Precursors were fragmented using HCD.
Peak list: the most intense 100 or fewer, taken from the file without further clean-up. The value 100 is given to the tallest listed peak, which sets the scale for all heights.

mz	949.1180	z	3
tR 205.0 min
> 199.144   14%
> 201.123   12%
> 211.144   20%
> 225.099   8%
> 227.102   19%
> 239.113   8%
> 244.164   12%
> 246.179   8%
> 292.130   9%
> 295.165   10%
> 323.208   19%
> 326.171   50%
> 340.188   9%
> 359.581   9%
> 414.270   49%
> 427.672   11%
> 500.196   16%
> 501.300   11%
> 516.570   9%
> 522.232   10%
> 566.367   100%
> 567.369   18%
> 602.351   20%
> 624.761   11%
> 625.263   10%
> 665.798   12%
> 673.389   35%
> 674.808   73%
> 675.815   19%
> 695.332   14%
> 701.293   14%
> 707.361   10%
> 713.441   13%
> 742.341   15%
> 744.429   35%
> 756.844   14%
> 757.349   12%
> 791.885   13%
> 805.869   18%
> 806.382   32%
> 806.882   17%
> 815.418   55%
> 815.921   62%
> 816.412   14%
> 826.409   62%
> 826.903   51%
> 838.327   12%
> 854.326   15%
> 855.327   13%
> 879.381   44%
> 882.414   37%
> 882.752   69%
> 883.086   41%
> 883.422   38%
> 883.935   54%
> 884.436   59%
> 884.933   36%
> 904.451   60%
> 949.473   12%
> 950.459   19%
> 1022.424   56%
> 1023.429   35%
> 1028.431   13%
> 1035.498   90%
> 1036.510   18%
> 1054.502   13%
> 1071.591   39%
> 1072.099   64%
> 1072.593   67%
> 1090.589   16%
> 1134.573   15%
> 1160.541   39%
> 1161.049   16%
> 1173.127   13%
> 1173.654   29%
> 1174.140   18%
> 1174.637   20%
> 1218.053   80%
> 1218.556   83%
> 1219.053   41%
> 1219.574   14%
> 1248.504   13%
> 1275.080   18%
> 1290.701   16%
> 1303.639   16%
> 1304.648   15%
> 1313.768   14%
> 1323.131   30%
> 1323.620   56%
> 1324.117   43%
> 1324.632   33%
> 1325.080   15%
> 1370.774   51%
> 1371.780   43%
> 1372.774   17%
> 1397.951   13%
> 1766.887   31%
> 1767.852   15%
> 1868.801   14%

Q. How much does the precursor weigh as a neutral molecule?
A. 2844.332 Da, from (m/z − 1.00728) × 3.

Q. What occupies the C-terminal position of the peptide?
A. K, that is, lysine.

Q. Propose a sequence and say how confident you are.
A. SLPLDGETEHPPFQYVMC(cam)AATSPAVK
Probability correct: 0.90

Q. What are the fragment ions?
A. 246.179: y2; 414.270: y4; 501.300: y5; 602.351: y6; 673.389: y7; 744.429: y8; 904.451: y9; 1035.498: y10; 1134.573: y11; 1766.887: y16; 883.935: y16++; 1160.541: y21++; 1218.053: y22++; 1323.131: y24++; 882.414: y24+++; 201.123: b2; 826.409: y15-H2O++; 326.171: int. PLD; 882.752: y24+++ isotope; 883.086: y24+++ 2nd isotope; 883.422: y24+++ 3rd isotope; 884.436: y16++ isotope; 884.933: y16++ 2nd isotope; 1036.510: y10 isotope; 1161.049: y21++ isotope; 1218.556: y22++ isotope; 1219.053: y22++ 2nd isotope